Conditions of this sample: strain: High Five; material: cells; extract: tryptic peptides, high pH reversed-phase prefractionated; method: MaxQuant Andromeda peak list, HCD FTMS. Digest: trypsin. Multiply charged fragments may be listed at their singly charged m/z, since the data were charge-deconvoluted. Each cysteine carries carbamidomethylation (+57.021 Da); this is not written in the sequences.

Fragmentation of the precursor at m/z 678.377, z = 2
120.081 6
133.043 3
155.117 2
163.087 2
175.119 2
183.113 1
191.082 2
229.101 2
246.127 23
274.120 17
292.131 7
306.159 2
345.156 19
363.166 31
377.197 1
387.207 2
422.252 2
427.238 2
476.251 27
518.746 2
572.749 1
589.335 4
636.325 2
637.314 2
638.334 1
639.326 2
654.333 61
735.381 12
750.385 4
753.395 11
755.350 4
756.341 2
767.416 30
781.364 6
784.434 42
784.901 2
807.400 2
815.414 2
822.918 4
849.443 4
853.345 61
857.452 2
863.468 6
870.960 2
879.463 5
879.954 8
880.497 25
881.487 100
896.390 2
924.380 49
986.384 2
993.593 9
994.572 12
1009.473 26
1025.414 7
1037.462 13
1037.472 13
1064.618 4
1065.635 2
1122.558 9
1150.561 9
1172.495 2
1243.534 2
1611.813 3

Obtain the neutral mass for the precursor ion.
1354.739 Da, calculated as (m/z − 1.00728) × 2.

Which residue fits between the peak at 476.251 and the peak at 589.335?
gap=113.084; residue=leucine or isoleucine (L/I); residue mass=113.084

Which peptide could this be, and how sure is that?
(+43.01)-FTALLLPSGTHR
Reliability: 90%

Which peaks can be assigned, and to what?
| m/z | ion |
|---|---|
| 120.081 | immonium F |
| 163.087 | a1 |
| 175.119 | y1 |
| 191.082 | b1 |
| 274.120 | b2-H2O |
| 292.131 | b2 |
| 345.156 | b3-H2O |
| 363.166 | b3 |
| 476.251 | b4 |
| 589.335 | b5 |
| 636.325 | y6-H2O |
| 654.333 | y6 |
| 750.385 | y7-NH3 |
| 767.416 | y7 |
| 863.468 | y8-NH3 |
| 880.497 | y8 |
| 993.593 | y9 |
| 1064.618 | y10 |

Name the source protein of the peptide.
Proliferation-associated protein 2G4 (LOC118268095, A0A2H1WJA6, Spodoptera frugiperda), residues 316 to 327 (shared; other genes: 1).

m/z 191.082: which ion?
At m/z 191.082: b1, corresponding to the first residue (F), charge 1+.

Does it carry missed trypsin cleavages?
The peptide contains none.